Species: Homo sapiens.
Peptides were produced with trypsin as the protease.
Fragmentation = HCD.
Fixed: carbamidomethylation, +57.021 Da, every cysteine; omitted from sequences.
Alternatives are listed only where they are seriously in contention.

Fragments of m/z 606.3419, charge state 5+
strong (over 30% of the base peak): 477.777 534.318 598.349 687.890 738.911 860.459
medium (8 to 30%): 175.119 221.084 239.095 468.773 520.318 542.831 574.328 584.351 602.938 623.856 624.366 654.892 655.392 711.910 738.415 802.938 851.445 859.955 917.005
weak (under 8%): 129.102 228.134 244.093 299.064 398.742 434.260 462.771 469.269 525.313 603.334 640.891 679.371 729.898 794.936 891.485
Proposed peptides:
- ARRVEIAASLQLNETQVKIWFQNRR as its M+1 isotope (good, 90%)
PTMs: none; Chemical formula: C133H220N44O37; From protein: Homeobox protein Hox-A1 (HOXA1, P49639); Position in protein: 257-281; Species: Homo sapiens; Order not fixed by the main ion series: A1-A7, K18-R24
Peaks accounted for: y1 at 175.119, int LN at 228.134, int NE at 244.093, b7++ at 398.742, b8++ at 434.260, b9-H2O++ at 468.773, b9-NH3++ at 469.269, b9++ at 477.777, b10-H2O++ at 525.313, b10++ at 534.318, y8++ at 574.328, b11++ at 598.349, y9++ at 623.856, b12++ at 654.892, b12++ isotope at 655.392, y10-NH3++ at 679.371, y10++ at 687.890, b13++ at 711.910, y11-NH3++ at 729.898, y11++ at 738.415, y11++ isotope at 738.911, y12++ at 802.938, y13-NH3++ at 851.445, y13++ at 859.955, y13++ isotope at 860.459